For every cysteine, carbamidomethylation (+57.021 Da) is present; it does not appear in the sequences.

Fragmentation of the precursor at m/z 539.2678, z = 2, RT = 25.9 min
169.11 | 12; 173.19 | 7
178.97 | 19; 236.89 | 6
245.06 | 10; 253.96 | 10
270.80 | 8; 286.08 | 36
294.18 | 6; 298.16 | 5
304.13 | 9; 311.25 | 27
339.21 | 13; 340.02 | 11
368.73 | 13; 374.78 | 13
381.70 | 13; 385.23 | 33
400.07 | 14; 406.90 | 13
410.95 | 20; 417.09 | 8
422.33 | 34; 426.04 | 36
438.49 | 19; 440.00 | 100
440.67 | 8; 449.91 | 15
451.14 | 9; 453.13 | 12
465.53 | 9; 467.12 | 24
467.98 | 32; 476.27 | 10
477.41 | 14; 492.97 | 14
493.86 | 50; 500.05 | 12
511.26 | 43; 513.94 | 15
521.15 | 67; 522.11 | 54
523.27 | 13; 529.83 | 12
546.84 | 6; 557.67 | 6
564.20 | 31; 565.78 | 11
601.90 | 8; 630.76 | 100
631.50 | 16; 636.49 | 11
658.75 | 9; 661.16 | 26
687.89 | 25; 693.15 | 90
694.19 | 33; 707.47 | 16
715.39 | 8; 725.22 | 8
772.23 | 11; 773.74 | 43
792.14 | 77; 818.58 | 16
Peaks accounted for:
304.13: y2
417.09: y3
564.20: y4
693.15: y5
792.14: y6
453.13: y7^2
173.19: b2
286.08: b3
385.23: b4
661.16: b6
694.19: y5+i
ID: DGLVEM[+15.9949]IER 99%
PTMs: oxidation on M6 | Chemical formula: C44H76N12O17S | Monoisotopic mass: 1076.5172 Da | Mass error: +3.6 ppm | Cleavages seen: 6 of 8 | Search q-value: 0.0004

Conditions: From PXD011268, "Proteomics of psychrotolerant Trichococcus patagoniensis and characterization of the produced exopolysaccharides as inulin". The sample was prepared from Trichococcus patagoniensis. The sample: strain: DSM 18806T; material: cells; treatment: growth at 30 °C; extract: French press lysate, in-gel tryptic digest; fraction: gel slice b. Proteins were subjected to digestion with trypsin. Note that the data were acquired on LTQ Orbitrap with CID fragmentation. The fragment scans are low resolution (about ±0.5 m/z).